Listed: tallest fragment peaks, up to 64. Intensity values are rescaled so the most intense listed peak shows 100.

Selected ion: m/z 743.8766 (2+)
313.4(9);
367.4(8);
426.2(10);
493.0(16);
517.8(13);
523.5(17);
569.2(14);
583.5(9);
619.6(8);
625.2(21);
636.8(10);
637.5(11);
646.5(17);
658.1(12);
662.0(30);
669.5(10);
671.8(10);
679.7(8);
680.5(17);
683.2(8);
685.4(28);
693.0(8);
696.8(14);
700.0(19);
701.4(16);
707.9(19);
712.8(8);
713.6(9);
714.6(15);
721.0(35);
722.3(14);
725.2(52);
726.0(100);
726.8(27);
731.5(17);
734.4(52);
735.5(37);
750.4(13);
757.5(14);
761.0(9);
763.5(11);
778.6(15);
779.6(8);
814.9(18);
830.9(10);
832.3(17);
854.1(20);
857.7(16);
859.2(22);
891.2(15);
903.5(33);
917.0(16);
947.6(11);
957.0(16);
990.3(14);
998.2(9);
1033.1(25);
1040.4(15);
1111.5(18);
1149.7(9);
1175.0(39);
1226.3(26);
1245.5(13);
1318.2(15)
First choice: LQAALSAAQDAADKN (prob. 0.99)
Modifications: none | Formula: C61H103N19O24 | Monoisotopic mass: 1485.7423 Da | Error: -2.5 ppm | Bond coverage: 6 of 14 | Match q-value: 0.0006 | Protein match: DUF1269 domain-containing protein (Defa_06700, A0ABQ0E6C0) | Residues: 154-168 | Taxon: Desulfovibrio falkowii | Stretches of unproven order: L1-Q2, A3-L5, A8-A11, D13-N15
Labelled peaks: 832.3 is y8+, 903.5 is y9+, 990.3 is y10+, 1245.5 is y13+, 1040.4 is b11+, 1111.5 is b12+, 734.4 is precursor-H2O++

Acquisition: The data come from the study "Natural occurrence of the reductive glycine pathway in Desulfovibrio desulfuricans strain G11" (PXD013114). Taxon: Desulfovibrio falkowii. Experimental condition: strain: G11 (DSM 7057); material: cells; medium: heterotrophic (acetate/H2/CO2/sulphate); time: late exponential phase. The proteins underwent trypsin digestion. These are CID spectra acquired on LTQ Orbitrap. Fragment tolerance: 0.5 m/z.